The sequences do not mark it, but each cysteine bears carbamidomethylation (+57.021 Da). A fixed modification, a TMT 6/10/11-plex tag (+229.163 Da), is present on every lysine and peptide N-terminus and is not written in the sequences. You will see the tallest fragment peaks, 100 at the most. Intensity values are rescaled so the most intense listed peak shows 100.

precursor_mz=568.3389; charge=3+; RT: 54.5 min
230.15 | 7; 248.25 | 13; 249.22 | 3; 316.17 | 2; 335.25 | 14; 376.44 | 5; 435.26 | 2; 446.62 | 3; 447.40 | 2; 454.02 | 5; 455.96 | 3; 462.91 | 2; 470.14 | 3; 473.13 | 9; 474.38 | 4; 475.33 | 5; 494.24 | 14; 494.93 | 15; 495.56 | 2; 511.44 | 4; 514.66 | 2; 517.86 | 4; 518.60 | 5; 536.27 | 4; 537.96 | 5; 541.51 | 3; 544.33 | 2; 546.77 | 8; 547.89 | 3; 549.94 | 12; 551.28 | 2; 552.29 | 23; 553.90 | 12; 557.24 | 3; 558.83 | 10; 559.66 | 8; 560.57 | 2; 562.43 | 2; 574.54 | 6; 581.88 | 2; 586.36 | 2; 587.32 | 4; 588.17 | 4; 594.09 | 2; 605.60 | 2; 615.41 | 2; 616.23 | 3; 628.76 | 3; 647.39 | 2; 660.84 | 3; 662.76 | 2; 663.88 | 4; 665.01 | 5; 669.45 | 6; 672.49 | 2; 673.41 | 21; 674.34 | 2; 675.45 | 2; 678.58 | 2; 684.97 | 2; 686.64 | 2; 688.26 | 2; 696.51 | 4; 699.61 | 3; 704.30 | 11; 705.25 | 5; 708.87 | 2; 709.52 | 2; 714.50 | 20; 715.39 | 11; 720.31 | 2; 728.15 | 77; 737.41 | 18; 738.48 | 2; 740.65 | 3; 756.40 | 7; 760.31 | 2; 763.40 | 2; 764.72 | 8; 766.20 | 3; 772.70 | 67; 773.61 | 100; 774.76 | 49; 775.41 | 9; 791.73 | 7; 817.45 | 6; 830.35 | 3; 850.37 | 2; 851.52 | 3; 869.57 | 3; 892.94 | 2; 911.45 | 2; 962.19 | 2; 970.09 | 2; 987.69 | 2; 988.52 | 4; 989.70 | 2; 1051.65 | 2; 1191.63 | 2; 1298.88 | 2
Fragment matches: 773.61 = y5; 549.94 = y8²⁺; 708.87 = y11²⁺; 473.13 = y11³⁺; 704.30 = b5; 817.45 = b6; 586.36 = b10²⁺; 669.45 = y4-NH3; 587.32 = b4-H2O; 705.25 = b5 iso1; 774.76 = y5 iso1
Top hit: GCGTVLLSGPRK
Assignment confidence: confident
Modified residues: only the fixed ones; Calculated mass: 1701.9966 Da; Share of listed intensity explained: 27%; From protein: Large ribosomal subunit protein eL18 (RPL18, Q07020); Precursor neutral mass: 1701.995 Da; Stretches of unproven order: C2-T4, S8-P10, R11-K12

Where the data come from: The sample is from Homo sapiens. Experimental condition: fraction: 17. The protease here was trypsin. Data were collected with CID fragmentation on Orbitrap Fusion Lumos. Fragment masses are of low resolution, good to about 0.5 m/z.